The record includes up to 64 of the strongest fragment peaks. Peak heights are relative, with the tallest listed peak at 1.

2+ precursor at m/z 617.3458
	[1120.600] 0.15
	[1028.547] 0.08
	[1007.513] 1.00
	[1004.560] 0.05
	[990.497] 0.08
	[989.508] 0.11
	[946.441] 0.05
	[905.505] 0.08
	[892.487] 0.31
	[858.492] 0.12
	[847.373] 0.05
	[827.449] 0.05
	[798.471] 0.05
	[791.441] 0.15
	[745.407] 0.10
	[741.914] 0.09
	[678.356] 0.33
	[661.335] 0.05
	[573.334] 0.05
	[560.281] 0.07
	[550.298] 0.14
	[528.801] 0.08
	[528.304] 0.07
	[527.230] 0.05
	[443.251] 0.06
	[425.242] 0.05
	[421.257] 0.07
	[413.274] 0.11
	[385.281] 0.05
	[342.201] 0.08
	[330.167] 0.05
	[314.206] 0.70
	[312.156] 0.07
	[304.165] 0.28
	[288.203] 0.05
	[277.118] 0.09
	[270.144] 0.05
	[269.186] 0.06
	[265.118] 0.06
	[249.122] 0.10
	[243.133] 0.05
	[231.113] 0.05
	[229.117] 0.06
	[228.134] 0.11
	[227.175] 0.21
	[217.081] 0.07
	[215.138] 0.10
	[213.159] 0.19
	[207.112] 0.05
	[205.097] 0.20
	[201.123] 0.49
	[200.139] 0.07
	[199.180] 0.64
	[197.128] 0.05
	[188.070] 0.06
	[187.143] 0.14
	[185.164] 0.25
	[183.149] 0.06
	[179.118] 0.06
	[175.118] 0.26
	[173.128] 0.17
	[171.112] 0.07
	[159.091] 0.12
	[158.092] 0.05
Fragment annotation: {"1007.513": "y8+", "314.206": "a3+", "199.180": "a2+", "201.123": "LD-CO internal", "678.356": "y5+", "892.487": "y7+", "175.118": "y1+", "227.175": "b2+", "1120.600": "y9+", "791.441": "y6+", "187.143": "TL-CO internal", "550.298": "y4+", "989.508": "y8-H2O+", "249.122": "EF-CO internal", "215.138": "TL internal", "277.118": "EF internal", "342.201": "b3+", "312.156": "LDT-H2O internal", "421.257": "y3+", "217.081": "DT internal", "229.117": "LD internal", "443.251": "b4+", "197.128": "TL-H2O internal", "330.167": "LDT internal", "661.335": "y5-NH3+", "425.242": "b4-H2O+", "158.092": "y1-NH3+"}
Proposed sequence: LLDTLQEFVR
Estimated confidence: 99%
Alternatives: n/a
PTMs: none
Calculated mass: 1232.6765 Da
Precursor mass error: +0.5 ppm
Intensity explained: 63%
Observed mass: 1232.677 Da
Order taken from the database: F8-V9

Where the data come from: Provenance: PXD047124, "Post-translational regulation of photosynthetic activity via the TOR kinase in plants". Biological source: Nicotiana benthamiana. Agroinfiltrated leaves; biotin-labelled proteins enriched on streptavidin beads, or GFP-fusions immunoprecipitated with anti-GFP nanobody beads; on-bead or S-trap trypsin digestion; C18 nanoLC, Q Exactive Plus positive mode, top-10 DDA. Experimental condition: material: leaf; treatment: biotin labelling; time: 2 h; extract: streptavidin enrichment of biotinylated proteins. Proteins were cut into peptides with trypsin. MS/MS fragmentation: HCD.